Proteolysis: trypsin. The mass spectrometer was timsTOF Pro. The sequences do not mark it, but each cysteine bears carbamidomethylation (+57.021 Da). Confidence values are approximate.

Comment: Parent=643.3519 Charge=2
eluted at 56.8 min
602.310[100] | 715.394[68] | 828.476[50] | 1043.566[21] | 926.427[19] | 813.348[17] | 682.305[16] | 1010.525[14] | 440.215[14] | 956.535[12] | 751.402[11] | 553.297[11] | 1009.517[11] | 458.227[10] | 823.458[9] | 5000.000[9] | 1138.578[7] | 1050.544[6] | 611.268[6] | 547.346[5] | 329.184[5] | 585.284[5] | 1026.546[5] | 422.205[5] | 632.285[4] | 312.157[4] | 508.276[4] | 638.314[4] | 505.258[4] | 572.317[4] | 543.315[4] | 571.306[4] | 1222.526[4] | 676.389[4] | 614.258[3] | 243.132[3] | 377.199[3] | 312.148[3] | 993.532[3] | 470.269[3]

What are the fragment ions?
377.20: y3, 505.26: y4, 602.31: y5, 715.39: y6, 828.48: y7, 956.54: y8, 1043.57: y9, 243.13: b2, 458.23: b4, 571.31: b5, 585.28: y5-NH3, 1026.55: y9-NH3, 312.16: b3-H2O, 440.22: b4-H2O, 553.30: b5-H2O, 543.32: a5, 329.18: int. LSQ

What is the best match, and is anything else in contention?
ELSQILPQAMR - confident

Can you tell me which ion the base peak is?
You are looking at y5 at m/z 602.310, which corresponds to the last 5 residues (PQAMR), charge 1+.

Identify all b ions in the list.
b2, b4 and b5.

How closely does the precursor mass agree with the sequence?
Calculation gives m/z 643.3503, hence an error of +2.5 ppm.